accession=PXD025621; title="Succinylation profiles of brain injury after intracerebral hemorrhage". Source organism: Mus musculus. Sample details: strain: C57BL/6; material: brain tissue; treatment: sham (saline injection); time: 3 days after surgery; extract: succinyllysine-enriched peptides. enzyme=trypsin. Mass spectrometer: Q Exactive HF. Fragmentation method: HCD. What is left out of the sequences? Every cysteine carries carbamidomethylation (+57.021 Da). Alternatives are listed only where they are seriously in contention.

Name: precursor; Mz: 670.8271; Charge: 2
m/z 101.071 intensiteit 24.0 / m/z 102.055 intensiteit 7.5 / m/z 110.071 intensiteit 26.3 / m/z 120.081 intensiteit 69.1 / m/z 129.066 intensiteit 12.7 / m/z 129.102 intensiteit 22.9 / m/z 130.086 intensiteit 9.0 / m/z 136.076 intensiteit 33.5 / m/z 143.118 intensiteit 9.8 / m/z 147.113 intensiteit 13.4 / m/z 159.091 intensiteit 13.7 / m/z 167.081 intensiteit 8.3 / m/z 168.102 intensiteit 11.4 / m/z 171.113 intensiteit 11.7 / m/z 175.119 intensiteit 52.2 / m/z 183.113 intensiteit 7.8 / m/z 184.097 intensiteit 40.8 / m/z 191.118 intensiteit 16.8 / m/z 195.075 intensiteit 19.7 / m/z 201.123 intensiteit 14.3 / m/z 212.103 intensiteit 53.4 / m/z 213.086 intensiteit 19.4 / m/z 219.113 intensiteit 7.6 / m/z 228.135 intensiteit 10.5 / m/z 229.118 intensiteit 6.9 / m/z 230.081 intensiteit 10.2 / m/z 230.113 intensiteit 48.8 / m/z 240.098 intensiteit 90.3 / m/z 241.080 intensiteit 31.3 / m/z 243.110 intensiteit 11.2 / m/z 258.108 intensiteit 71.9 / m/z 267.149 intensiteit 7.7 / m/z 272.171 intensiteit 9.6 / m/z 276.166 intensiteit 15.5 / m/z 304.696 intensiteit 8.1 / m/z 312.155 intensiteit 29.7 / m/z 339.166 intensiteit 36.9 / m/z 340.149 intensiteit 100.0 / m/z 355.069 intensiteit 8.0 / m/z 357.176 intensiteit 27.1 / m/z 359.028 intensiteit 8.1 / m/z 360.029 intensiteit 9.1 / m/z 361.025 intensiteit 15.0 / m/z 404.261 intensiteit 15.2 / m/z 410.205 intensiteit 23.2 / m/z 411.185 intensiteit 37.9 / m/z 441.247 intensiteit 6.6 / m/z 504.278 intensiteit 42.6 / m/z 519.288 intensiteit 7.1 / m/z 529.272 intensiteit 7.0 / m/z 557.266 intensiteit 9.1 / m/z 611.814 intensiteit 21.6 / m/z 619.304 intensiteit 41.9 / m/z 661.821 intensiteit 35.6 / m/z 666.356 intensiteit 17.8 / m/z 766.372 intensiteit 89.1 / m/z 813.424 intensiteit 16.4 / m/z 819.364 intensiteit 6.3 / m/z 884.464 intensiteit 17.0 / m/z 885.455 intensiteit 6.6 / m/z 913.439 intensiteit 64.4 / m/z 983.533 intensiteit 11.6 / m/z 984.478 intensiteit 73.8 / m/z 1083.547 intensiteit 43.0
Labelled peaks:
175.119: y1 +R
276.166: y2 +T
504.278: y3 +K(+100.02)
619.304: y4 +D
766.372: y5 +F
913.439: y6 +F
984.478: y7 +A
1083.547: y8 +V
258.108: b2 +QE
357.176: b3 +V
240.098: b2-H2O
241.080: b2-NH3
339.166: b3-H2O
340.149: b3-NH3
410.205: b4-H2O
411.185: b4-NH3
557.266: b5-H2O
819.364: b7-H2O
101.071: a1
230.113: a2
661.821: precursor-H2O++
143.118: int VA-CO
171.113: int VA
191.118: int AF-CO
201.123: int EV-CO
219.113: int AF
229.118: int EV
102.055: immonium E
120.081: immonium F
Potential peptides:
1. QEVAFFDK(+100.02)TR, probability 99%
Modified residues: succinylation on K8; Calculated mass: 1339.6408 Da; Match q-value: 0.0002; Species: Mus musculus; Measured neutral mass: 1339.640 Da; Stretches of unproven order: Q1-E2